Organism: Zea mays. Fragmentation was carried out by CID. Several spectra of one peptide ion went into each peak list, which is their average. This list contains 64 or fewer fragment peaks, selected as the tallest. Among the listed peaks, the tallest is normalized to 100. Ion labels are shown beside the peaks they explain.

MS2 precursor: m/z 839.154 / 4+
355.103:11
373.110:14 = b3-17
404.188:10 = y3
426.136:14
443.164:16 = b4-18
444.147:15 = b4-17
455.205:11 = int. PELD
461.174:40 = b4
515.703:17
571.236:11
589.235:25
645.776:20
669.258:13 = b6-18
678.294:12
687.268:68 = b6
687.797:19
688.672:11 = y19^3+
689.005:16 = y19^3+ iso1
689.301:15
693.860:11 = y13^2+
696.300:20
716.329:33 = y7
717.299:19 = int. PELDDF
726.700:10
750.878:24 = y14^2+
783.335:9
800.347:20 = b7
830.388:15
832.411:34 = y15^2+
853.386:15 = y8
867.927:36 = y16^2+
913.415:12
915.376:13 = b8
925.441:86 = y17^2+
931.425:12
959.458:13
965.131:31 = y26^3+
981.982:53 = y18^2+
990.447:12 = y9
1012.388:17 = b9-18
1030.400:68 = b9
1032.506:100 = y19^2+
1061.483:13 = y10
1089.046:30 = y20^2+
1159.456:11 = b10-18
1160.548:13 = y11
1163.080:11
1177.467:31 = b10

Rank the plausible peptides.
1. QC[Carbamidomethyl]TAPELDDFLTLDAYNLIVAHHPGASPC[Carbamidomethyl]K: 0.99

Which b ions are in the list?
b4, b6, b7, b8, b9 and b10.

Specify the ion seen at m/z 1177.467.
m/z: 1177.467 | Ion: b10 | Description: the first 10 residues (QCTAPELDDF), charge 1+

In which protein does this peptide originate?
Malate synthase, glyoxysomal (LIP, P49081), residues 529 to 558.

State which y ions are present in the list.
y3, y7, y8, y9, y10, y11, y13, y14, y15, y16, y17, y18, y19, y20 and y26.